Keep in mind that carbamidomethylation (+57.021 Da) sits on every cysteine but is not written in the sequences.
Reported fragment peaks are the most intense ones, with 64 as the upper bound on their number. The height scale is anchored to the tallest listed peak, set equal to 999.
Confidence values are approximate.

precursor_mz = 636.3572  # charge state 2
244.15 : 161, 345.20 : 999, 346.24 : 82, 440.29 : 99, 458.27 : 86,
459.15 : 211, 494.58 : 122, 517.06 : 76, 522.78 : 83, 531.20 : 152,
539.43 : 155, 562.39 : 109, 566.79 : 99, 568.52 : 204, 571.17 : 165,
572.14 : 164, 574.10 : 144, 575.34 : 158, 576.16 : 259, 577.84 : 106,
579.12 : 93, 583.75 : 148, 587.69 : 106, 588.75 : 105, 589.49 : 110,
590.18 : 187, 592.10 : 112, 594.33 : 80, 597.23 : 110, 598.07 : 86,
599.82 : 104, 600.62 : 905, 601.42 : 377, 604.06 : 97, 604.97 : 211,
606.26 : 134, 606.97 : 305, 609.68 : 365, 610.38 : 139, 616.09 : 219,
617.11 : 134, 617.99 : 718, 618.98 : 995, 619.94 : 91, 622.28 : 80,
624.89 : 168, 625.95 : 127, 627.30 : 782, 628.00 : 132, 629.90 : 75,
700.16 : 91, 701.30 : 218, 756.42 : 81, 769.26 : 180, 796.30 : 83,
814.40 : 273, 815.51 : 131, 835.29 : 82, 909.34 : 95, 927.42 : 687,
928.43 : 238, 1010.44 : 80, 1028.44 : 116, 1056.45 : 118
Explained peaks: 244.15 y2; 345.20 y3; 440.29 y4-H2O; 458.27 y4; 459.15 b4; 627.30 precursor-H2O²⁺; 701.30 b6; 814.40 b7; 815.51 b7 isotope; 927.42 b8; 928.43 b8 isotope; 1010.44 b9-H2O; 1028.44 b9
Possible identities:
* TDLEIELITPK: 99%
Modified residues: none
Molecular formula: C57H98N12O20
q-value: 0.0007
Order not fixed by the main ion series: T1-E4, I5-E6, P10-K11

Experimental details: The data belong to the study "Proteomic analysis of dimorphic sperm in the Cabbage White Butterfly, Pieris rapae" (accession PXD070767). Sampled organism(s): Pieris rapae rapae. Recorded for this sample: health: wild-caught adult male. Proteins were proteolysed with trypsin. The fragmentation method was CID, and the measurements were made on Orbitrap Fusion Lumos. Fragment tolerance: 0.5 m/z.